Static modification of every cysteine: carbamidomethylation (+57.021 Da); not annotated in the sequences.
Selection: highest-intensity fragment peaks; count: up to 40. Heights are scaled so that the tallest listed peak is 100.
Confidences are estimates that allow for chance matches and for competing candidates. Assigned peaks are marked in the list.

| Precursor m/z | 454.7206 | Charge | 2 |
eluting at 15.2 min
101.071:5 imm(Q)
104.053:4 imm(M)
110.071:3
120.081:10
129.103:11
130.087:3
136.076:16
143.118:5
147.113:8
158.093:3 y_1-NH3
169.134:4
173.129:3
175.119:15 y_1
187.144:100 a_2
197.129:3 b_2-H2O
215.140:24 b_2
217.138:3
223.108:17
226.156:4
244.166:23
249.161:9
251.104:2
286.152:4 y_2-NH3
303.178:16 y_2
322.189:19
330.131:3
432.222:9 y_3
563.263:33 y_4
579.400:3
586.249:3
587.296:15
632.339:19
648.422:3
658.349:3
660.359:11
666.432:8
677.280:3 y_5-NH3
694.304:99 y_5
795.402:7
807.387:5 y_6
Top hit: TLMMEQR, 99%
PTMs: none; Precursor mass error: +1.2 ppm; Cleavages seen: 6 of 6; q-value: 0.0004; Precursor neutral mass: 907.427 Da

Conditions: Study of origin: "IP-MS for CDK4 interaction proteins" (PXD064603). The sample under study is from Homo sapiens. Sample details: strain: HEK-293T; material: cells; genotype: Flag empty vector; treatment: anti-Flag immunoprecipitation; time: 48 h after transfection; extract: Flag M2-agarose pull-down, SDS-PAGE. Protease: trypsin. Spectra from Orbitrap Fusion Lumos, fragmentation method HCD.